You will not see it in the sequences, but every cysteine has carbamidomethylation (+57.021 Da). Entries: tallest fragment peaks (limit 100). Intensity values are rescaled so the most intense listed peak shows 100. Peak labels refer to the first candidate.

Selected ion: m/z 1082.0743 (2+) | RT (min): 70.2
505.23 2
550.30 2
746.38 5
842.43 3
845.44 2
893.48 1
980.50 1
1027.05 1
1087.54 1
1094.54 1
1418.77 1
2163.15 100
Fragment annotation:
| m/z | ion |
|---|---|
| 746.38 | b6 |
| 842.43 | b7-17 |
| 893.48 | y7 |
| 980.50 | y8 |
| 1094.54 | y9 |
| 2163.15 | parent |
Putative peptide: IQYQNVLPINSDFNKLEK
How sure: 0.60
Next best: something else (0.40)
Precursor neutral mass: 2162.134 Da

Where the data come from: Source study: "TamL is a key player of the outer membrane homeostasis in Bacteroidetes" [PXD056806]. Sample species: Flavobacterium johnsoniae. Experimental condition: medium: CYE medium. Digestion: trypsin. MS used: timsTOF Pro.